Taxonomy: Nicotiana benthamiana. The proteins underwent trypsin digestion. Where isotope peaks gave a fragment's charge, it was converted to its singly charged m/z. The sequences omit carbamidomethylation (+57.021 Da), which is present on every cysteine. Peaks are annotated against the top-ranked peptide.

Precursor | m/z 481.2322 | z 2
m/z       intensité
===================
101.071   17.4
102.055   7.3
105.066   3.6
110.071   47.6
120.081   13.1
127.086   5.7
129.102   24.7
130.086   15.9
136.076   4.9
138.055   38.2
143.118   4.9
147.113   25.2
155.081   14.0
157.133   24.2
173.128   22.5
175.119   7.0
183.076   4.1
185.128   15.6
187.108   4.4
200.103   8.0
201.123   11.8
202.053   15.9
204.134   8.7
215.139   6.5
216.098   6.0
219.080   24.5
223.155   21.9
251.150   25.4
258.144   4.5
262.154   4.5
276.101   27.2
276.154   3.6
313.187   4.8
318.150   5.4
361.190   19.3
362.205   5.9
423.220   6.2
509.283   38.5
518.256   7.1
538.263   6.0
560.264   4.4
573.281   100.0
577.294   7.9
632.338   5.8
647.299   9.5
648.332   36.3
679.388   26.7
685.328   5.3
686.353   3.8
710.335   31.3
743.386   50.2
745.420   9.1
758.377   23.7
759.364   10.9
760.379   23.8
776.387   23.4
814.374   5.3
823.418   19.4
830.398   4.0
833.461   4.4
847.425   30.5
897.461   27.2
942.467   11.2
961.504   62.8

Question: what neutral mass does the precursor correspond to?
960.450 Da, which is the difference m/z − 1.00728 multiplied by 2.

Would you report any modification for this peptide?
Reportable modification: yes; oxidation on M2 and oxidation on M6.

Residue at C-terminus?
R = arginine.

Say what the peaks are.
155.081  b2-64
175.119  y1
219.080  b2
276.101  b3
509.283  y5-64
573.281  y5
679.388  y7-64
743.386  y7

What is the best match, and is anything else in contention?
  AM[Oxidation]GIPM[Oxidation]GPR [90%]

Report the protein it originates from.
Ankyrin repeat and SAM domain-containing protein 6-like (LOC104218091, A0A1U7VKB7, Nicotiana sylvestris), residues 194 to 202 (shared; other genes: 4).

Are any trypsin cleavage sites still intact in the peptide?
Missed sites: 0.

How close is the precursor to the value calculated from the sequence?
With a calculated m/z of 481.2333, the error comes to -2.3 ppm.